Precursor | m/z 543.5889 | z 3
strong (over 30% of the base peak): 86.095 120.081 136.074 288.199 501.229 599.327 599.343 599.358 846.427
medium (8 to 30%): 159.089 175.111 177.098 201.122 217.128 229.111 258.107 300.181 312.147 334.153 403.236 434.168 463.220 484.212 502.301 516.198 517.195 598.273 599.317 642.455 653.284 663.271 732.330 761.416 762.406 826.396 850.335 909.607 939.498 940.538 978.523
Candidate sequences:
1. QEFEFWYPVDLR | 0.99
Elemental formula: C79H105N17O21 | Precursor mass error: -13.6 ppm | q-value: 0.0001 | From protein: Leucine--tRNA ligase, cytoplasmic (LARS1, Q9P2J5) | Position in protein: 660-671 | Measured neutral mass: 1627.745 Da | Residues the ladder does not order: Q1-E2, F3-W6, L11-R12
Fragment annotation:
mz,ion
86.10,immonium L/I
120.08,immonium F
136.07,immonium Y
258.11,b2
288.20,y2
300.18,y5++
403.24,y3
502.30,y4
517.20,b4-NH3
599.36,y5
663.27,b5-H2O
762.41,y6
850.34,b6-NH3

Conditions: Sample source (organism): Homo sapiens. The sample was digested using trypsin. The measurements were made on TripleTOF 5600.